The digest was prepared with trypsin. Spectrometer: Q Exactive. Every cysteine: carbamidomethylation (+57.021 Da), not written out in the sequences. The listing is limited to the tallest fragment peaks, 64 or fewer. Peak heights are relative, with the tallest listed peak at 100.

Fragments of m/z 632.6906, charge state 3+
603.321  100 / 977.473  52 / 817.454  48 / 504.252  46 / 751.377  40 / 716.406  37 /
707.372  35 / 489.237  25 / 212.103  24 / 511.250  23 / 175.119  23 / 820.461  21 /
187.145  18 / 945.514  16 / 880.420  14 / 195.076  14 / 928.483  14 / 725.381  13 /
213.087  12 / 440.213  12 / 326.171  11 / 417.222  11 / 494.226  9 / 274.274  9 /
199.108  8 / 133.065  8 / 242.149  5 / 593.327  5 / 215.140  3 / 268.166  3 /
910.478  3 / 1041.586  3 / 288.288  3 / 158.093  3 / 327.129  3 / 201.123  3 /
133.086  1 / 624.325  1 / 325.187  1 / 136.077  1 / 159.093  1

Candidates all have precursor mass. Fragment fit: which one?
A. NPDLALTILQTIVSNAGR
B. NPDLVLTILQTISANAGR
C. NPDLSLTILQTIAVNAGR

(A)
b and y ions matched to peaks: 12 for A, 5 for B and 5 for C.

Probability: 99%
Peak identities: 603.321 y6; 817.454 y8; 504.252 y5; 716.406 y7; 707.372 b7-H2O; 212.103 b2; 511.250 b5; 175.119 y1; 820.461 b8-H2O; 187.145 internal LT-CO; 945.514 y9; 195.076 b2-NH3; 928.483 y9-NH3; 725.381 b7; 213.087 internal PD; 440.213 b4; 326.171 internal PDL; 417.222 y4; 494.226 b5-NH3; 242.149 internal LQ; 215.140 internal LT; 158.093 y1-NH3; 327.129 b3